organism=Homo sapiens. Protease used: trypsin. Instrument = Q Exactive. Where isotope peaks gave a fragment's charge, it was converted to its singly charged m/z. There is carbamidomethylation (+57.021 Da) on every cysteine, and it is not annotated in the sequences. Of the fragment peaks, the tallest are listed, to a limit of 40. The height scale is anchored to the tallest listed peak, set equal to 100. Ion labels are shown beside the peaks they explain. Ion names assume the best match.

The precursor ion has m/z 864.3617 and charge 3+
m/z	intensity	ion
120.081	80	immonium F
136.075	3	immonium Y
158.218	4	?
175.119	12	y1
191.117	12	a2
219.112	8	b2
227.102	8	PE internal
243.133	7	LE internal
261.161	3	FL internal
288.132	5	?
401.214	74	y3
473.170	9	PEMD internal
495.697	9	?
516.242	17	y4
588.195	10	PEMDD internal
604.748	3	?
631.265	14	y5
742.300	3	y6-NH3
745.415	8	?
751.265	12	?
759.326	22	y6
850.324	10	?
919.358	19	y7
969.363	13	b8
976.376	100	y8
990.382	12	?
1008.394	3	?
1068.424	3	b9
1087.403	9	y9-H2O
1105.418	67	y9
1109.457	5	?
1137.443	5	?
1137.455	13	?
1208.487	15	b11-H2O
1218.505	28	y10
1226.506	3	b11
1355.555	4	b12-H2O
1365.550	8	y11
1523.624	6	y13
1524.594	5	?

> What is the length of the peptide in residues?
It contains 22 residues.

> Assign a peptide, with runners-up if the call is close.
FAPEMDDYVGTFLEGCQDDPER
Conf.: very strong
Alternative assignments: none close

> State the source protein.
Myb-binding protein 1A (MYBBP1A, Q9BQG0), residues 348 to 369.

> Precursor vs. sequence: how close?
The deviation from the calculated m/z of 864.3615 is +0.2 ppm.

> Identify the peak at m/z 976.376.
The peak at m/z 976.376 comes from y8, that is, the last 8 residues (GCQDDPER), charge 1+.

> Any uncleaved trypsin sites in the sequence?
Missed cleavages: none.